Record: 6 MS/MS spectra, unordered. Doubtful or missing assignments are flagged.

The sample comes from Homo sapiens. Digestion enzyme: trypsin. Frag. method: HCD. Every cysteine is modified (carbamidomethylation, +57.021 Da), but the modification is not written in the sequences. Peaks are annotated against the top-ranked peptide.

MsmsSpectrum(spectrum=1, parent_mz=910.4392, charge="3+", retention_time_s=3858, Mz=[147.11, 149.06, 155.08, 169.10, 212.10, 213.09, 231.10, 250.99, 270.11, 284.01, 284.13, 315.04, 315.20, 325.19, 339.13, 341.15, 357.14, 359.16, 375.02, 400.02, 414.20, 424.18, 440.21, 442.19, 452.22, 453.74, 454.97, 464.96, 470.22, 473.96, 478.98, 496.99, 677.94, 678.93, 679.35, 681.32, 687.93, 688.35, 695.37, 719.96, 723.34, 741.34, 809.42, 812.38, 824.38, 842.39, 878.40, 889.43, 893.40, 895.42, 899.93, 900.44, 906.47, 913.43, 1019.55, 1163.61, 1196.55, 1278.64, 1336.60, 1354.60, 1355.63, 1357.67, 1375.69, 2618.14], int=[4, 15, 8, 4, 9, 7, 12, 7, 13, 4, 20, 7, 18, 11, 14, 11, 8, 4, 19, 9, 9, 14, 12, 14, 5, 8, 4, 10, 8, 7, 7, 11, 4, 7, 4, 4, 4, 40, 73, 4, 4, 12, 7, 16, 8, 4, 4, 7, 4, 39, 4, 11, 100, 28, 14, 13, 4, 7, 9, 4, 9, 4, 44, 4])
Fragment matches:
906.47: y9
695.37: y7
1375.69: y14
688.35: y14++
895.42: b9-H2O
913.43: b9
284.13: int(PGE)
315.20: y3
812.38: b8
1019.55: y10
270.11: int(PDG)
1163.61: y12
741.34: b7
440.21: int(PVQD)
231.10: int(TE)
325.19: int(PVQ)
900.44: y19-NH3++
341.15: int(PGEG)
212.10: int(PN)
1336.60: b14-H2O
357.14: int(PDGS)
155.08: int(PG)
470.22: int(PDGSL)
453.74: y9++
213.09: int(PD)
809.42: y8
1278.64: y13
899.93: y19-H2O++
1196.55: b12
679.35: y14-H2O++
1354.60: b14
1357.67: y14-H2O
723.34: b7-H2O
169.10: b2
147.11: y1
Putative peptide: APVQDTEATPGEGTPDGSLPNPGPEPAK
Conf.: almost certain
Precursor mass error: +4.8 ppm | Bond coverage: 14 of 27 | Measured neutral mass: 2728.296 Da

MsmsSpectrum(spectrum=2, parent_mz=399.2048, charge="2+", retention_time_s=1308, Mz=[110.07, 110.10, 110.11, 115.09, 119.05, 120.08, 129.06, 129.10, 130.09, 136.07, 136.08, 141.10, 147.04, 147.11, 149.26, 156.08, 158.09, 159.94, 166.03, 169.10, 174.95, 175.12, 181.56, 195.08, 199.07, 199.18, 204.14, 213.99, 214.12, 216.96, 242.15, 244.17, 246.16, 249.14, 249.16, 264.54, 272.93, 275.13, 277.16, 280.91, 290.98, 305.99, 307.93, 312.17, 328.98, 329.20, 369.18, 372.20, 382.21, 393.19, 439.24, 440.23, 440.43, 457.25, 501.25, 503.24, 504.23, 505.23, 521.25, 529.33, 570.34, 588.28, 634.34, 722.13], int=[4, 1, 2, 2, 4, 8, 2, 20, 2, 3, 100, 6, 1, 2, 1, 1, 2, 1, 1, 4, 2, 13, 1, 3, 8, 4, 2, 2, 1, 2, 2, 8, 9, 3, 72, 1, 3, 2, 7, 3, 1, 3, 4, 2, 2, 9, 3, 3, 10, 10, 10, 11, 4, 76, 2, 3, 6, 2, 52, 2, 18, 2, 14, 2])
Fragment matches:
136.08: Y immonium
457.25: y4-CH4SO
249.16: a2
521.25: y4
570.34: y5-CH4SO
634.34: y5
175.12: y1
393.19: y3
329.20: y3-CH4SO
246.16: y2
277.16: b2
504.23: y4-NH3
503.24: y4-H2O
158.09: y1-NH3
242.15: int(LQ)
Putative peptide: YLQM[Oxidation]AR
Conf.: almost certain
Precursor mass error: +6.1 ppm | Bond coverage: 5 of 5 | Measured neutral mass: 796.395 Da

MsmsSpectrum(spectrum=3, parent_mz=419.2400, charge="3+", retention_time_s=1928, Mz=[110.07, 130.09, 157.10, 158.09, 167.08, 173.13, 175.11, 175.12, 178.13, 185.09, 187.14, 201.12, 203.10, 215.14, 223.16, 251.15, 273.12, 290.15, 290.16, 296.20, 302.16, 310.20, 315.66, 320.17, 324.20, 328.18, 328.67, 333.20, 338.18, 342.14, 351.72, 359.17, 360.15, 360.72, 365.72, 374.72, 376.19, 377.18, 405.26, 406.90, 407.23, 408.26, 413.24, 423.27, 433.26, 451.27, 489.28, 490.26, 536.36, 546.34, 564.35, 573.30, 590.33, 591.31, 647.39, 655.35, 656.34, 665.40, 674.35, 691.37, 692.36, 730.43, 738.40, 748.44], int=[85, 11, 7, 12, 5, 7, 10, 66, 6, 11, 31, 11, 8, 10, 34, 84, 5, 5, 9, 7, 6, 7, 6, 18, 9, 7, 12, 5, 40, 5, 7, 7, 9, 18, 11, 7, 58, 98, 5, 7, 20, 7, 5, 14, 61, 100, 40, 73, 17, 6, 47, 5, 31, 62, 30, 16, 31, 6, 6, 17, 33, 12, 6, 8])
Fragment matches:
451.27: b4
377.18: y3
110.07: H immonium
251.15: b2
490.26: y4
175.12: y1
591.31: y5
433.26: b4-H2O
564.35: b5
338.18: b3
223.16: a2
692.36: y6
187.14: int(LT-CO)
647.39: b6-H2O
320.17: b3-H2O
536.36: a5
423.27: a4
158.09: y1-NH3
201.12: int(LS)
185.09: int(TT-H2O)
175.11: int(TT-CO)
215.14: int(LT)
360.15: y3-NH3
324.20: b6-H2O++
203.10: int(TT)
748.44: b7-H2O
374.72: b7-H2O++
173.13: int(LS-CO)
359.17: y3-H2O
665.40: b6
674.35: y6-H2O
546.34: b5-H2O
413.24: parent-H2O+++
290.15: y2
273.12: y2-NH3
333.20: b6++
573.30: y5-H2O
Putative peptide: HLSLLTTLSN[Deamidated]R
Conf.: almost certain
Precursor mass error: +4.0 ppm | Bond coverage: 9 of 10 | Measured neutral mass: 1254.698 Da

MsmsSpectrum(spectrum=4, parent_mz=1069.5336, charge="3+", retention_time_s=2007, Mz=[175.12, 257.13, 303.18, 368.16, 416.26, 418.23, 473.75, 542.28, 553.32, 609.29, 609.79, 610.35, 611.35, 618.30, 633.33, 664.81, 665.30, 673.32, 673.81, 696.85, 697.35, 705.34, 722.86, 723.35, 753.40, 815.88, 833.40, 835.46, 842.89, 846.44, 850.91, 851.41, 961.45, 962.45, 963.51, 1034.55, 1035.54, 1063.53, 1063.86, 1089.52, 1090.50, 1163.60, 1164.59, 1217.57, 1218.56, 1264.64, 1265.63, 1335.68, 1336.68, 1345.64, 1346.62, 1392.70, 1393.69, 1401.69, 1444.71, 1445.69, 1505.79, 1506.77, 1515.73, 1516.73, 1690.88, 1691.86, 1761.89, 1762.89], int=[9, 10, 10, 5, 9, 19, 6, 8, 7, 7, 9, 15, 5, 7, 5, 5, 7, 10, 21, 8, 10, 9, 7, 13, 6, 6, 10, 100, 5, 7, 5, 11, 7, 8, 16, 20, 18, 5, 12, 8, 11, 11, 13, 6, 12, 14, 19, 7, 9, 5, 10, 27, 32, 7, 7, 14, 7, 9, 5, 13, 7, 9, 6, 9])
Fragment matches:
835.46: y7
1392.70: y13
673.81: b10++
1034.55: y9
418.23: y7++
963.51: y8
610.35: y5
1264.64: y11
1445.69: b11
723.35: b11++
1516.73: b12
1063.86: parent-NH3+++
1218.56: b9
1163.60: y10
851.41: b15++
1090.50: b8
833.40: b6
257.13: int(QQ)
1346.62: b10
303.18: y2
697.35: y13++ isotope
416.26: y3
1336.68: y12 isotope
1762.89: y18 isotope
609.79: b9++
705.34: b5
175.12: y1
542.28: b4
696.85: y13++
961.45: b7
553.32: y4
1335.68: y12
1401.69: y26++
665.30: b10-NH3++
1690.88: y17
1505.79: y14
815.88: b14++
1761.89: y18
753.40: y14++
473.75: y8-NH3++
664.81: b10-H2O++
1063.53: parent-H2O+++
842.89: b15-NH3++
Putative peptide: LYQHYQQQ[Deamidated]QQVAGGALGATEAQPQGHLQR
Conf.: less likely
Other candidates: LYQHYQQQQQ[Deamidated]VAGGALGATEAQPQGHLQR (less likely); LYQHYQQQQ[Deamidated]QVAGGALGATEAQPQGHLQR (less likely); LYQHYQQ[Deamidated]QQQVAGGALGATEAQPQGHLQR (less likely)
Measured neutral mass: 3205.579 Da

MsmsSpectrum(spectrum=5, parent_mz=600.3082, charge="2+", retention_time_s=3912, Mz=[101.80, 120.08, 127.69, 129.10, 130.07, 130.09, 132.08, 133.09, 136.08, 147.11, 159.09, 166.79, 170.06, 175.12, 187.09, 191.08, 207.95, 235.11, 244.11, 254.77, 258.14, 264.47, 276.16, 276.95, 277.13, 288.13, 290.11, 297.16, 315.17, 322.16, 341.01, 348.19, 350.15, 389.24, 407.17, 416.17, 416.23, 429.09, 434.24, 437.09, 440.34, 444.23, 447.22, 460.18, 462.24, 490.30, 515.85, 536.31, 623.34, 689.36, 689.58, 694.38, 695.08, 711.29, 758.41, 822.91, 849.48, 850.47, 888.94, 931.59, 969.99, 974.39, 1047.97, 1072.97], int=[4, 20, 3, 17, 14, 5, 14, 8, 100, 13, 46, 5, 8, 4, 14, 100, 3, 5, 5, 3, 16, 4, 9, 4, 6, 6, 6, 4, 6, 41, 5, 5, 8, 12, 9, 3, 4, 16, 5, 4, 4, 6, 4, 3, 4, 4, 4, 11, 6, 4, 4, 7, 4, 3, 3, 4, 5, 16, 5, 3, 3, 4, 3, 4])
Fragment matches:
136.08: Y immonium
159.09: W immonium
322.16: a2
120.08: F immonium
129.10: y1-H2O
850.47: y8
258.14: y2-H2O
147.11: y1
389.24: y3
536.31: y4
276.16: y2
407.17: b3
350.15: b2
694.38: y6
623.34: y5
315.17: int(GVAS)
244.11: int(WG)
235.11: int(SF)
130.09: y1-NH3
348.19: int(SFL)
Putative peptide: YWGVASFLQ[Deamidated]K
Conf.: almost certain
Precursor mass error: -0.3 ppm | Bond coverage: 8 of 9 | Measured neutral mass: 1198.602 Da

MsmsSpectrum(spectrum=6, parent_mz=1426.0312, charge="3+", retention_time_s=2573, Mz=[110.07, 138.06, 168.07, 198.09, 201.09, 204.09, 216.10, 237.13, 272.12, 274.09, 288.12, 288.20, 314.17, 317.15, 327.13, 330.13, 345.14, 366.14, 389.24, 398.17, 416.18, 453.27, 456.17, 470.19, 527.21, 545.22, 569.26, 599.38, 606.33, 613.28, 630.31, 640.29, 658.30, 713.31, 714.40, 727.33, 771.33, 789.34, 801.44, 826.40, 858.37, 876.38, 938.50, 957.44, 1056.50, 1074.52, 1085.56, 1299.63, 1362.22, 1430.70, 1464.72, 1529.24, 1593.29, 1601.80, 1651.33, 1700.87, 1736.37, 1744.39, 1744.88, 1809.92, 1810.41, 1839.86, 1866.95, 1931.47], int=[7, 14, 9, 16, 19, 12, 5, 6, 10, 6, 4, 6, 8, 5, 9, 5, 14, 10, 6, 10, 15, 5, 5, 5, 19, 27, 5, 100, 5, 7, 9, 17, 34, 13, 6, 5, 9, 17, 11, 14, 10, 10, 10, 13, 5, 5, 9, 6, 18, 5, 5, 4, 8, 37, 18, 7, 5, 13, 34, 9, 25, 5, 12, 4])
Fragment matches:
599.38: y5
1601.80: y26++
658.30: b7
1744.88: y29++ isotope
545.22: b6
201.09: int(AE)
527.21: b6-H2O
1651.33: y27++
640.29: b7-H2O
789.34: b8
198.09: b3-H2O
416.18: b5
345.14: b4
1744.39: y29++
957.44: b10-H2O
801.44: y7
938.50: y8
876.38: b9
272.12: int(AEA)
858.37: b9-H2O
398.17: b5-H2O
630.31: a7
1085.56: y9
327.13: b4-H2O
771.33: b8-H2O
1593.29: y26-NH3++
314.17: int(AEL)
110.07: H immonium
1700.87: y28++
714.40: y6
389.24: y3
330.13: int(EAE)
216.10: b3
1056.50: b11-H2O
606.33: int(PVFYV)
1074.52: b11
317.15: a4
453.27: int(PLIE)
288.12: int(SAE)
Putative peptide: GSAEAELMSVVPVFYVFHYLETGNHWNIFHSDPLIEK
Conf.: highly likely
Precursor mass error: -1.4 ppm | Bond coverage: 15 of 36 | Measured neutral mass: 4275.072 Da